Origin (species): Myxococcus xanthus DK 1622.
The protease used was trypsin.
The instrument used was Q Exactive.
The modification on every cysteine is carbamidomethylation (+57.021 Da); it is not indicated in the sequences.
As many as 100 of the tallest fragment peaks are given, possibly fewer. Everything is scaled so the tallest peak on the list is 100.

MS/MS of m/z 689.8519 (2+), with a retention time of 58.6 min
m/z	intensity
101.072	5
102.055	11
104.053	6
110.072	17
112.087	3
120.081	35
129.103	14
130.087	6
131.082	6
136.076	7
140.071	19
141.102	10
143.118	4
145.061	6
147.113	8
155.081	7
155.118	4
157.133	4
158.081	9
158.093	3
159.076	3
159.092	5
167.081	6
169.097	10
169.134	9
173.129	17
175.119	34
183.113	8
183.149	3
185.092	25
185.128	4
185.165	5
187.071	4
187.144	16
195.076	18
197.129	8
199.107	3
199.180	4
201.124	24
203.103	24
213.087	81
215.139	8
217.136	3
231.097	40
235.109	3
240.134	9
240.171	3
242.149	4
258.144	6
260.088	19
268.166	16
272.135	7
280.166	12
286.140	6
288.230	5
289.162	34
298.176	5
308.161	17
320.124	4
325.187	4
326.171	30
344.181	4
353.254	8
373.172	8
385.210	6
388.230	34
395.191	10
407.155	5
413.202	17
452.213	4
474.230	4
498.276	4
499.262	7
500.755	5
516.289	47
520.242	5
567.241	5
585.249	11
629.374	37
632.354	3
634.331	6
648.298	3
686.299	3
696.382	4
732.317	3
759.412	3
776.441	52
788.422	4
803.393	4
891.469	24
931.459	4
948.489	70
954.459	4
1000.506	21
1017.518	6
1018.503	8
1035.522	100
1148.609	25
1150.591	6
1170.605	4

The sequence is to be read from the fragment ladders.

From precursor m/z 689.8519 and charge 2+, the neutral mass comes to 1377.689 Da.

y series, reading in from the C-terminus, initial value water plus a proton (19.018):
y1 175.119: +156.101 = R
y2 289.162: +114.043 = N
y3 388.230: +99.068 = V
y4 516.289: +128.059 = Q
y5 629.374: +113.085 = L/I
y6 776.441: +147.067 = F
y7 891.469: +115.028 = D
y8 948.489: +57.020 = G
y9 1035.522: +87.033 = S
y10 1148.609: +113.087 = L/I
Gap from the last y ion to MH+: 230.09 = maybe E + T; order not shown

b series, N-terminal end first, starting from the mass of a proton (1.007):
b2 231.097: +230.090 = maybe E + T, or M + V; order not shown
b3 344.181: +113.084 = L/I

Putting the steps together: [230.090]LSGDFLQVNR. This is not a full sequence. Each L may be isoleucine.

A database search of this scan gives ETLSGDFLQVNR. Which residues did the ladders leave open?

ET weighs 230.090, for the gap of 230.090.
Total: 1377.689 Da calculated, 1377.689 Da from the precursor.

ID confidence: 99%
Annotation: {"y9": 1035.522, "b2-H2O": 213.087, "y8": 948.489, "y6": 776.441, "y4": 516.289, "b2": 231.097, "y5": 629.374, "Imm-F": 120.081, "y3": 388.230, "y1": 175.119, "y2": 289.162, "b3-H2O": 326.171, "y10": 1148.609, "internal-LS": 201.124, "y7": 891.469, "a2": 203.103, "internal-SGD": 260.088, "internal-LS-CO": 173.129, "b4-H2O": 413.202, "internal-TL-CO": 187.144, "a1": 102.055, "b6-H2O": 585.249, "internal-LSG-H2O": 240.134, "internal-TL": 215.139, "internal-TL-H2O": 197.129, "internal-LS-H2O": 183.113, "y9-NH3": 1018.503, "internal-LSGD": 373.172, "y2-NH3": 272.135, "y4-NH3": 499.262, "y9-H2O": 1017.518, "internal-SG": 145.061, "internal-LSG": 258.144, "Imm-Q": 101.072, "internal-SGDF": 407.155, "y4-H2O": 498.276, "b3": 344.181, "y8-NH3": 931.459, "internal-GDF": 320.124, "internal-LQ": 242.149, "y1-NH3": 158.093, "b7-H2O": 732.317, "Imm-R-NH3": 112.087, "y6-NH3": 759.412}